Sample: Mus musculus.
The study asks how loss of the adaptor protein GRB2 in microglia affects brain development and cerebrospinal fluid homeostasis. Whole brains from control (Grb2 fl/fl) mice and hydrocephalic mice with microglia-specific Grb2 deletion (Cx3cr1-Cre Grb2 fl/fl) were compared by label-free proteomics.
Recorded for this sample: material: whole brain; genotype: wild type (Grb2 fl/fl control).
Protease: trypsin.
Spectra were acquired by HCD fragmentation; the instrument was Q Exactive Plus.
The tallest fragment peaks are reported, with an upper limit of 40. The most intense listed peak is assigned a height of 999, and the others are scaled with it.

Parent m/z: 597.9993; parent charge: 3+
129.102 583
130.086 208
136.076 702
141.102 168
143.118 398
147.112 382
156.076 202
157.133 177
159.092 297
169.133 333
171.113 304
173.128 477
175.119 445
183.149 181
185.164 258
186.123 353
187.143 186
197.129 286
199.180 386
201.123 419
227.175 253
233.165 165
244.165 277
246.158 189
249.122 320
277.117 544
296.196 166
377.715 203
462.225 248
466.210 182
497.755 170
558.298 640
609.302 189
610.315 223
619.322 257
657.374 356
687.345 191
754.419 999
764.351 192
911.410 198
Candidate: LLSLQPPGMTPVSQAPR, 90%
Modified residues: none
Chemical formula: C79H134N22O23S
Error: +2.7 ppm
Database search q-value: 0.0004
Stretches of unproven order: S3-Q5, P6-T10, S13-P16
Peak identities:
- y(1), 175.12
- y(5), 558.30
- y(6), 657.37
- y(7), 754.42
- y(7)^2, 377.72
- y(12)^2, 619.32
- b(2), 227.18
- y(12)-H2O^2, 610.32
- b(3)-H2O, 296.20
- a(2), 199.18